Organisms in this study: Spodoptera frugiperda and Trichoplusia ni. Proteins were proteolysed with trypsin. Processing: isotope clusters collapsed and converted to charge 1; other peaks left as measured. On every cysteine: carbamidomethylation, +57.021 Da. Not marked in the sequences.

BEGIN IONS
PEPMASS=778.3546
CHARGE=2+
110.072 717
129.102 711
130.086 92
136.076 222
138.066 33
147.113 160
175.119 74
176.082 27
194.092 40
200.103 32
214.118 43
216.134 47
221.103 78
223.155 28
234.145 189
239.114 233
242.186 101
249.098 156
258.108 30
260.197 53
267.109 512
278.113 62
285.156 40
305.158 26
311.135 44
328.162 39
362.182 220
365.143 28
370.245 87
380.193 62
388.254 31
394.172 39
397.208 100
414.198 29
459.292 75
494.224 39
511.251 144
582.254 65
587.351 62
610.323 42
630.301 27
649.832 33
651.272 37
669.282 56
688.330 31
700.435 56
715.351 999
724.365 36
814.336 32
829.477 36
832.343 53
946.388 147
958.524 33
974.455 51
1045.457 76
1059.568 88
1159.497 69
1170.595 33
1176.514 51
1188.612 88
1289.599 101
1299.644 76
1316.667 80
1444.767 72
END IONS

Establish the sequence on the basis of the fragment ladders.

The precursor m/z of 778.3546 at charge 2+ translates to a neutral mass of 1554.695 Da.

With water plus a proton (19.018) as the starting point, the y ladder from the C-terminus reads:
y1 147.113: +128.095 = K
y2 234.145: +87.032 = S
y3 397.208: +163.063 = Y
y4 511.251: +114.043 = N
y5 610.323: +99.072 = V
y6 724.365: +114.042 = N
y8 974.455: +250.090 = a gap, perhaps S + Y
y10 1176.514: +202.059 = a gap, perhaps A + M, or D + S
y11 1289.599: +113.085 = L/I
The gap from the last y ion to the whole peptide (MH+) is 266.10, which corresponds to a gap, perhaps E + H

Starting from a proton (1.007), the b series reads from the N-terminus:
b2 267.109: +266.102 = a gap, perhaps E + H
b3 380.193: +113.084 = L/I
b5 582.254: +202.061 = a gap, perhaps A + M, or D + S
b6 669.282: +87.028 = S
b7 832.343: +163.061 = Y
b8 946.388: +114.045 = N
b9 1045.457: +99.069 = V
b10 1159.497: +114.040 = N
The gap from the last b ion to the whole peptide (MH+, less water) is 378.19, which corresponds to residues not identified by this step

That gives [266.102 Da]L[202.061 Da]SYNVNYSK; these steps do not settle the rest. L = Leu or Ile.

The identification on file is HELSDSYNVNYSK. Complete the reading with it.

266.102 = HE (calculated 266.102)
202.061 = SD (calculated 202.059)
Whole peptide: calculated 1554.695 Da, measured 1554.695.

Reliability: 0.99
Identified fragments:
y1 147.113
y2 234.145
y3 397.208
y4 511.251
y5 610.323
y6 724.365
y8 974.455
y10 1176.514
y11 1289.599
b2 267.109
b3 380.193
b5 582.254
b6 669.282
b7 832.343
b8 946.388
b9 1045.457
b10 1159.497
y1-H2O 129.102
y1-NH3 130.086
y2-H2O 216.134
y4-NH3 494.224
b2-H2O 249.098
b3-H2O 362.182
b6-H2O 651.272
b7-H2O 814.336
a2 239.114
int NV 214.118
int YN 278.113
int NVN 328.162
int SYN 365.143
imm H 110.072
imm Y 136.076